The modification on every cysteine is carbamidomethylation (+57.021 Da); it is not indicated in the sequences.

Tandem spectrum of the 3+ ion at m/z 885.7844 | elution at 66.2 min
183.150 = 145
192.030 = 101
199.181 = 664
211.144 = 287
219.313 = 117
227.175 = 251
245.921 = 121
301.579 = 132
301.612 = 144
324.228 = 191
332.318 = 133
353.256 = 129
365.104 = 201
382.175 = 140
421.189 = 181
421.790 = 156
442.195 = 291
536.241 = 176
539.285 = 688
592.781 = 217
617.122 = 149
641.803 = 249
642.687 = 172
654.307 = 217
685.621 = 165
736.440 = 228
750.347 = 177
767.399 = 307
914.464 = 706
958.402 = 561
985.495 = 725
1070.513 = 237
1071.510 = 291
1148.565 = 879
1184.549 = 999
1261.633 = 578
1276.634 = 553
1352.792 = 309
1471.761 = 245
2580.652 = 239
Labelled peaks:
539.285  y(5)
654.307  y(6) +D
767.399  y(7) +L
914.464  y(8) +F
985.495  y(9) +A
1148.565  y(10) +Y
1261.633  y(11) +L
1471.761  y(13) +PL
227.175  b(2) +LI
1070.513  b(9)
1184.549  b(10) +N
592.781  b(10)++
199.181  a(2)
183.150  int. PL-CO
211.144  int. PL
324.228  int. PLL
382.175  int. YAF
1071.510  b(9) 13C
Best candidate: LIATTHCCINPLLYAFLDGTFSK [90%]
Formula: C121H187N29O34S2
Calculated monoisotopic mass: 2654.3237 Da
Mass error: +2.9 ppm
Explained intensity: 62%
Cleavages seen: 10 of 22
Protein match: C-C chemokine receptor-like 2 (CCRL2, O00421)
Location: 287-309
Taxon: Homo sapiens
Observed mass: 2654.331 Da

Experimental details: This one is from Homo sapiens. Sample details: material: extracellular vesicles from monocyte-derived macrophages. Digestion protease: trypsin. Peptides were fragmented with HCD.